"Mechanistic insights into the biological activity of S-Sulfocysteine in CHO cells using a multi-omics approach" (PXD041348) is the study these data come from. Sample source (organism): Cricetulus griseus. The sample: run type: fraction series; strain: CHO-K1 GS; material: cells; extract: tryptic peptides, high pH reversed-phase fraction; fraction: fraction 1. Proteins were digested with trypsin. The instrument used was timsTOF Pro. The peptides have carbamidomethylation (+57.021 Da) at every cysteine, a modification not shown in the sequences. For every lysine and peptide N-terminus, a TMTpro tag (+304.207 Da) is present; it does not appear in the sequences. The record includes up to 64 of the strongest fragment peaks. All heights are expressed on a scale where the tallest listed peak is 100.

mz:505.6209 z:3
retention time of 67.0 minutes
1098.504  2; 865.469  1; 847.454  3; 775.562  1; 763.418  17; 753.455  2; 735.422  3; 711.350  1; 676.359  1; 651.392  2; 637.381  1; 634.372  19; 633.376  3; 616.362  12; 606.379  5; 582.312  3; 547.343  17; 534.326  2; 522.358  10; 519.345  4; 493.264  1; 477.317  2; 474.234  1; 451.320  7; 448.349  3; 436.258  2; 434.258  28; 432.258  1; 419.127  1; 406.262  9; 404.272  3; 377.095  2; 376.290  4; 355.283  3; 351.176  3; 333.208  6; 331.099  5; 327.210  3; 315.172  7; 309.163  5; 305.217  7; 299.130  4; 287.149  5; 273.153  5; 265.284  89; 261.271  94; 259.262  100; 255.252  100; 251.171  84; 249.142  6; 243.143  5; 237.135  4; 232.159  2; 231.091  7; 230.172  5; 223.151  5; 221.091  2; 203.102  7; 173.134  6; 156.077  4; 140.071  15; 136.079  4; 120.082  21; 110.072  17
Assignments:
y1	451.320
y2	522.358
b1	434.258
b2	547.343
b3	634.372
b4	763.418
y4-NH3	735.422
b3-H2O	616.362
a1	406.262
a2	519.345
a3	606.379
whole tag	305.217
Putative peptide: EISETEAK (prob. 99%)
Mods: only the fixed ones; Monoisotopic mass: 1513.8485 Da; Precursor mass error: -5.0 ppm; Backbone bonds with an ion: 6 of 7; Residues the ladder does not order: T5-E6